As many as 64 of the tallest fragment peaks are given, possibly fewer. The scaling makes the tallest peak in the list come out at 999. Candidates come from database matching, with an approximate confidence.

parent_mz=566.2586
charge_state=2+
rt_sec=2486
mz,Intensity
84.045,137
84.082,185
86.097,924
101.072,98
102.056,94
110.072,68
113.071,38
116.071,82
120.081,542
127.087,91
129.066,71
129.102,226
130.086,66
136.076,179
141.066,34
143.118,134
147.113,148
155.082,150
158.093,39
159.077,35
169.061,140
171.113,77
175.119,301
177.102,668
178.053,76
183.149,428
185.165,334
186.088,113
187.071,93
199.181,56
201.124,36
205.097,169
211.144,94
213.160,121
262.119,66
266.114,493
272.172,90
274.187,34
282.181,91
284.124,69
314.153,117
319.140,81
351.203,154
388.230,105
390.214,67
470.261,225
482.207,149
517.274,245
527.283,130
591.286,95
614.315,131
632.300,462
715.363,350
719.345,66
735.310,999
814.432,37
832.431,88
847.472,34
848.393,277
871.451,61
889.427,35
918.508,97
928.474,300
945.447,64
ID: EGPLCDENVR - confident
Mods: none; Error: +0.0 ppm; Cleavages seen: 8 of 9; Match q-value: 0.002; Neutral mass: 1130.503 Da; Residues whose order the peaks leave open: E1-G2
Explained peaks:
84.045  imm(E-H2O)
86.097  imm(L/I)
102.056  a1+
127.087  int. GP-CO
155.082  int. GP
158.093  y1-NH3+
159.077  a2+
169.061  b2-H2O+
175.119  y1+
183.149  int. PL-CO
187.071  b2+
211.144  int. PL
266.114  b3-H2O+
274.187  y2+
284.124  b3+
314.153  int. PLC
388.230  y3+
482.207  b5-H2O+
517.274  y4+
632.300  y5+
735.310  y6+
848.393  y7+
945.447  y8+

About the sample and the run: Peptides were generated by digestion with trypsin. What were the spectra measured on? Q Exactive.